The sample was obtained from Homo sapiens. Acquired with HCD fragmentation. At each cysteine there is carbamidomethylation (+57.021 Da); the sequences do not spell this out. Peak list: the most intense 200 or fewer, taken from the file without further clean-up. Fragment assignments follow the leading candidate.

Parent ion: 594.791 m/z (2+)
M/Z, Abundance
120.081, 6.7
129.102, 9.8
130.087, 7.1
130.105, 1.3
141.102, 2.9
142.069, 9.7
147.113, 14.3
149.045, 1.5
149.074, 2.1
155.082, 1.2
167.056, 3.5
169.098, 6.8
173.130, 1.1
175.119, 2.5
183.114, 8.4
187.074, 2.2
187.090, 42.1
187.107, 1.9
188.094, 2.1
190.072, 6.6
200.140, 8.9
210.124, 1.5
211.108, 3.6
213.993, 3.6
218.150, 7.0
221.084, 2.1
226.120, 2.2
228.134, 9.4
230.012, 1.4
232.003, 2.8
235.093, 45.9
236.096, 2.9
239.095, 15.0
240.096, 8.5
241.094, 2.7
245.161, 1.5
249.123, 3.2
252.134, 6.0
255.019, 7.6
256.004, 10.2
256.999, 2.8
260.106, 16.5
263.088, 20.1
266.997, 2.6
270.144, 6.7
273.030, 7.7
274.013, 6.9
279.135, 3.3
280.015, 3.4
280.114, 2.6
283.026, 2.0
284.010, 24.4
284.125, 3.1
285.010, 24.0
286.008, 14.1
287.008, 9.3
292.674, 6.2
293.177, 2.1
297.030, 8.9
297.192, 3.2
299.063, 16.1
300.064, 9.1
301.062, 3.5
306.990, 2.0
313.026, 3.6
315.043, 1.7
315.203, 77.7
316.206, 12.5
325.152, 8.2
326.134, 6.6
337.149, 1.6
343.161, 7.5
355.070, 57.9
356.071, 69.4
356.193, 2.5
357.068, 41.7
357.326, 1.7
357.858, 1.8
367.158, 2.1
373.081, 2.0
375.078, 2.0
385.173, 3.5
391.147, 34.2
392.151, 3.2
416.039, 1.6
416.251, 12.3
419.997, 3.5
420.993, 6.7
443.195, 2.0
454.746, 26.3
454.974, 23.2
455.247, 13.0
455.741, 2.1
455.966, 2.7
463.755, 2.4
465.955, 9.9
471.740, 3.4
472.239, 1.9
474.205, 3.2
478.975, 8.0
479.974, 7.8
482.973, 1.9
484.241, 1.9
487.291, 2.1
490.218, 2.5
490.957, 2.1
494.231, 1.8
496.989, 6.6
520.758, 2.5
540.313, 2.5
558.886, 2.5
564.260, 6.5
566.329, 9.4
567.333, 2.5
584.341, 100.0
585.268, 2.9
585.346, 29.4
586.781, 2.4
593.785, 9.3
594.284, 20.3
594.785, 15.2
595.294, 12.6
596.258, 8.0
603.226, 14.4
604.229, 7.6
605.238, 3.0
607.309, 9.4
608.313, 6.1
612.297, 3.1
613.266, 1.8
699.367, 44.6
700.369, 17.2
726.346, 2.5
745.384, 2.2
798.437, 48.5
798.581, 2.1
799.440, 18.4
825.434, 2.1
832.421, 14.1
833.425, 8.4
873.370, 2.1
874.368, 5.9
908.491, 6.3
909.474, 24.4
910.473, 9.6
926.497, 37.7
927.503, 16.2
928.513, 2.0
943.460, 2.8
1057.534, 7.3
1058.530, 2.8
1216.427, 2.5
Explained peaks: 147.11 y1 +K | 218.15 y2 +A | 315.20 y3 +P | 416.25 y4 +T | 487.29 y5 +A | 584.34 y6 +P | 292.67 y6(2+) | 699.37 y7 +D | 798.44 y8 +V | 926.50 y9 +Q | 463.76 y9(2+) | 1057.53 y10 +M | 263.09 b2 +MM | 391.15 b3 +Q | 490.22 b4 +V | 129.10 y1-H2O | 130.09 y1-NH3 | 200.14 y2-H2O | 297.19 y3-H2O | 566.33 y6-H2O | 908.49 y9-H2O | 909.47 y9-NH3 | 454.75 y9-H2O(2+) | 520.76 y10-NH3(2+) | 235.09 a2 | 141.10 PA-CO internal | 169.10 PA internal | 228.13 QV internal | 252.13 PAT-H2O internal | 260.11 MQ internal | 270.14 PAT internal | 284.13 DPA internal | 343.16 QVD internal | 385.17 DPAT internal | 474.21 MQVD internal | 130.11 y1-H2O+i | 236.10 a2+i | 293.18 y6(2+)+i | 316.21 y3+i | 392.15 b3+i | 455.25 y9-H2O(2+)+i | 567.33 y6-H2O+i | 585.35 y6+i | 700.37 y7+i | 799.44 y8+i | 910.47 y9-NH3+i | 927.50 y9+i | 928.51 y9+2i | 1058.53 y10+i
Possible peptides: {"MMQVDPATPAK": "99%"}
Elemental formula: C50H85N13O16S2
Calculated monoisotopic mass: 1187.5679 Da
Bond coverage: 10 of 10
Taxon: Homo sapiens
Neutral mass: 1187.567 Da
Order not fixed by the main ion series: none